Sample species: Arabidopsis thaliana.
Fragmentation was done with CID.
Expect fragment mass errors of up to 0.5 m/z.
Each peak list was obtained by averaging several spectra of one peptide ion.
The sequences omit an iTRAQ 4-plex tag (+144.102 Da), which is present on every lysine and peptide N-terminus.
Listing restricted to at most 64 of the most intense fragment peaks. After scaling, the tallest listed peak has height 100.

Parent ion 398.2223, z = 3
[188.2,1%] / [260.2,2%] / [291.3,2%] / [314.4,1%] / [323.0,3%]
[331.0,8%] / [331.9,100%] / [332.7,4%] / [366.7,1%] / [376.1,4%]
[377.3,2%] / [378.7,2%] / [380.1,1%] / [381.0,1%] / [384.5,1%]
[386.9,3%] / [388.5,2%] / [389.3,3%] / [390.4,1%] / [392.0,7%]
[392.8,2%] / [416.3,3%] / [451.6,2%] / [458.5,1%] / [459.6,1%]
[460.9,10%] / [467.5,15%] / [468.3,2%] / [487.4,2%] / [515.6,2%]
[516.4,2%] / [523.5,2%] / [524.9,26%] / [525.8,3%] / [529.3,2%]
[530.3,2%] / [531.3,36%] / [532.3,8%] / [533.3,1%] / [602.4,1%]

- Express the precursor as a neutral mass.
  By the relation M = (m/z − 1.00728) × 3, M is 1191.645 Da.

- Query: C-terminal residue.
  Lysine (K)

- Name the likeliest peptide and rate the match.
  DGVDASGRK [fairly high]

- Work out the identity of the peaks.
  291.3 y1, 331.9 y5²⁺, 389.3 y6²⁺, 467.5 y8²⁺, 260.2 b1, 416.3 b3, 531.3 b4, 487.4 y3-NH3, 532.3 b4+i

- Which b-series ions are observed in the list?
  b1, b3 and b4.

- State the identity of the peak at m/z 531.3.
  m/z 531.3 is b4: the first 4 residues (DGVD), charge 1+.

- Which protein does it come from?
  Photosystem II 10 kDa polypeptide, chloroplastic (PSBR, P27202), residues 63 to 71.